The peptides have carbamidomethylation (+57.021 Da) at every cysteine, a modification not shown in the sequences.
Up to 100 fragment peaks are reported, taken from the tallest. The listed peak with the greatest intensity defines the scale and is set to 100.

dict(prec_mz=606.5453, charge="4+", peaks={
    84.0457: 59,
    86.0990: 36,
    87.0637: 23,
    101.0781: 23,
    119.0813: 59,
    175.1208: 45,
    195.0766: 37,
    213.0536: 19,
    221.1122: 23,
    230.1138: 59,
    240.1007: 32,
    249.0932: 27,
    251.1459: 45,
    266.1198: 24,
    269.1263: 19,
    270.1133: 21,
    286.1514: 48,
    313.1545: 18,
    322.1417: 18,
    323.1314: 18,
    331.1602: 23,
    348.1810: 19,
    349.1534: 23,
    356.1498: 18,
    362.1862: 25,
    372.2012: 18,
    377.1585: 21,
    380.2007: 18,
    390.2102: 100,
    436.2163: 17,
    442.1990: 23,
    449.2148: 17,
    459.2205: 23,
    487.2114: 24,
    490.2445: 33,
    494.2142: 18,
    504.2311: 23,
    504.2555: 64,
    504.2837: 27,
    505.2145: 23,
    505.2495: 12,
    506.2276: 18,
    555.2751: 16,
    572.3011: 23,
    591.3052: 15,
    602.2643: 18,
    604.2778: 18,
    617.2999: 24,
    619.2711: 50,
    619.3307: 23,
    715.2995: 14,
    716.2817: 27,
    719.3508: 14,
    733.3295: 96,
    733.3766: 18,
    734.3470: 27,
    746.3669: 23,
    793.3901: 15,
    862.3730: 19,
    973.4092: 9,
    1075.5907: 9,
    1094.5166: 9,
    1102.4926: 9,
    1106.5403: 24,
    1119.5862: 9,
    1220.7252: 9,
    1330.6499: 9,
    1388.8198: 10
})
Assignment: TQTQLQQQHLENQINN[+0.9840]NSQR
How sure: very likely, 90%
Other candidates: TQTQLQQQHLENQINNN[+0.9840]SQR, long shot, 10%
Too few site-determining ions to place the modification firmly.
PTMs: deamidation on N16
Chemical formula: C97H159N35O38
Precursor error: -2.7 ppm
Intensity explained: 45%
Stretches of unproven order: T1-Q2, L10-I14, S18-Q19
Peak assignments for the leading candidate:
y1: 175.1208
y3: 390.2102
y4: 504.2555
y5: 619.2711
y6: 733.3295
y11: 1330.6499
y12^2: 734.3470
b2: 230.1138
b3: 331.1602
b4: 459.2205
b5: 572.3011
y2-NH3: 286.1514
y3-H2O: 372.2012
y5-NH3: 602.2643
y6-H2O: 715.2995
y6-NH3: 716.2817
b3-H2O: 313.1545
b4-NH3: 442.1990
b5-NH3: 555.2751
imm(E-H2O): 84.0457
imm(L/I): 86.0990

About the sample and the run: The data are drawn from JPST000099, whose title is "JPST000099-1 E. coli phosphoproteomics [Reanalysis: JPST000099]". Sample: Escherichia coli. Conditions of this sample: extract: phosphopeptide enrichment. Proteolysis was carried out with trypsin. Acquisition instrument: TripleTOF 5600.